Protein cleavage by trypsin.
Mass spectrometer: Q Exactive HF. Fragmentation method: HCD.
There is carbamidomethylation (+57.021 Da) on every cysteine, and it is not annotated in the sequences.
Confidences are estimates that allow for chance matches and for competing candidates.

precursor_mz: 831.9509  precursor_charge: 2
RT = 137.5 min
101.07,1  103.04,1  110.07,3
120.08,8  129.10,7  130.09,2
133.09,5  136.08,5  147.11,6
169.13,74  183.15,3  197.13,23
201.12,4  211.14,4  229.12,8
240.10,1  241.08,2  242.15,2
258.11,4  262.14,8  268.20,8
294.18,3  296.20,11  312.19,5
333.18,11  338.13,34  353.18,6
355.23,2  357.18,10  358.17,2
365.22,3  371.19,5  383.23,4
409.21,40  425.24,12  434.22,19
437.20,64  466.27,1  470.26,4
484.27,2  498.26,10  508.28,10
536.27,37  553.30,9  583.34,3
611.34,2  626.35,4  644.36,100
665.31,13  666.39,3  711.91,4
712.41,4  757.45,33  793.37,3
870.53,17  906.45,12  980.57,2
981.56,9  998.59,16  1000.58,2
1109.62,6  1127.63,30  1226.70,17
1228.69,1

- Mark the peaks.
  [(101.07, "Imm-Q"), (129.10, "y1-H2O"), (130.09, "y1-NH3"), (147.11, "y1"), (169.13, "internal PV-CO"), (183.15, "internal LP-CO"), (197.13, "internal PV"), (201.12, "internal VE-CO"), (211.14, "internal LP"), (229.12, "internal VE"), (240.10, "internal EQ-H2O"), (241.08, "b2"), (242.15, "internal QL"), (258.11, "internal EQ"), (262.14, "y2"), (294.18, "internal PLT-H2O"), (296.20, "internal PVV"), (312.19, "internal PLT"), (333.18, "y3"), (338.13, "b3"), (353.18, "internal EQL-H2O"), (355.23, "internal QLL"), (357.18, "internal VEQ"), (371.19, "internal EQL"), (383.23, "internal PLTA"), (409.21, "a4"), (425.24, "internal EPVV"), (434.22, "y4"), (437.20, "b4"), (470.26, "internal VEQL"), (484.27, "internal EQLL"), (498.26, "internal PLTAD"), (508.28, "a5"), (536.27, "b5"), (553.30, "internal PVVEQ"), (626.35, "y6-H2O"), (644.36, "y6"), (665.31, "b6"), (666.39, "internal PVVEQL"), (711.91, "y13^2"), (712.41, "y13^2 M+1"), (757.45, "y7"), (793.37, "b7"), (870.53, "y8"), (906.45, "b8"), (980.57, "y9-H2O"), (981.56, "y9-NH3"), (998.59, "y9"), (1109.62, "y10-H2O"), (1127.63, "y10"), (1226.70, "y11")]

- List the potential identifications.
  (-17.03)-QEPVVEQLLPLTADK (confident, 99%)

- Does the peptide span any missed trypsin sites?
  No missed sites.

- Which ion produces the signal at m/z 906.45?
  The ion at m/z 906.45 is b8, corresponding to the first 8 residues (QEPVVEQL), charge 1+.